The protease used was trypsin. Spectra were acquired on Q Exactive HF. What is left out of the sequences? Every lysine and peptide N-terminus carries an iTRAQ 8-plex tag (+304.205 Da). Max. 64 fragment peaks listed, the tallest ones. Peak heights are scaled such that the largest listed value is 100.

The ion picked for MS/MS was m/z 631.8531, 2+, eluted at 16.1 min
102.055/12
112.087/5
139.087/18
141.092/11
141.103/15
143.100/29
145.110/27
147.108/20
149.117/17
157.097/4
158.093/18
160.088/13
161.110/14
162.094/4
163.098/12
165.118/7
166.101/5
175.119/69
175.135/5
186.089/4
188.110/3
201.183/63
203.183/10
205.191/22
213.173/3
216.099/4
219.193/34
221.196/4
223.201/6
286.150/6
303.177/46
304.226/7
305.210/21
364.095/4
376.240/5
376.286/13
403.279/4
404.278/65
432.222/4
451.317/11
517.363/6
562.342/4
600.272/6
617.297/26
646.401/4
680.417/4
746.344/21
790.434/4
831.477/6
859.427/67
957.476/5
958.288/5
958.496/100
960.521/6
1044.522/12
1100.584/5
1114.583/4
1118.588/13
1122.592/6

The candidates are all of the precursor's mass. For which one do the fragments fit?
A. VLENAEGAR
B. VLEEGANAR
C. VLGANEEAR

A.

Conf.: 0.99
Fragment annotation: 175.12 (y1 +R), 303.18 (y3 +GA), 432.22 (y4 +E), 617.30 (y6 +NA), 746.34 (y7 +E), 859.43 (y8 +L), 404.28 (b1 +V), 517.36 (b2 +L), 646.40 (b3 +E), 831.48 (b5 +NA), 960.52 (b6 +E), 158.09 (y1-17), 286.15 (y3-17), 600.27 (y6-17), 376.29 (a1), 102.06 (imm E), 112.09 (imm R-17), 305.21 (cleaved tag)